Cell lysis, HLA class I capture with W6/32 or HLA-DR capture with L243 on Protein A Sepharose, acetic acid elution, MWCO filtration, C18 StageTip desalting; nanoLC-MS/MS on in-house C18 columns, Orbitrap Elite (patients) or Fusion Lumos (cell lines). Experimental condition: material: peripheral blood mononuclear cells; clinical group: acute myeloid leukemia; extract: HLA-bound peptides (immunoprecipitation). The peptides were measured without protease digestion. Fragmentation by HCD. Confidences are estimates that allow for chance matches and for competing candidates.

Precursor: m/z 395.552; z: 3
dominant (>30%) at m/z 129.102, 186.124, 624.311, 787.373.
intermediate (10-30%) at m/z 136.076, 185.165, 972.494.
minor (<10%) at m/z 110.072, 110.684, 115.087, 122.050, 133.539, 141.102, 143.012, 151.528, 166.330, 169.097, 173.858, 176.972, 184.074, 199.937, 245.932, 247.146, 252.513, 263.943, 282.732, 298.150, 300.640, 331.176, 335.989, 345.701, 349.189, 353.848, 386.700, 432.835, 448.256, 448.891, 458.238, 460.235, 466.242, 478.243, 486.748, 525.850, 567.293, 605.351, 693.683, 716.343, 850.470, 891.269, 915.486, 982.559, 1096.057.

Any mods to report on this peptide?
No, none.

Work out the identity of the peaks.
466.242	y4
567.293	y5 +T
624.311	y6 +G
787.373	y7 +Y
458.238	y8^2 +K
972.494	y9 +G
486.748	y9^2
478.243	y9-17^2
185.165	a2
186.124	internal GK
349.189	internal GKY
448.256	internal VGKY
136.076	Imm-Y

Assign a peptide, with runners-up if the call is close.
IVGKYGTRYGA
Match confidence: very strong

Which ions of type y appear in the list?
y4, y5, y6, y7, y8 and y9.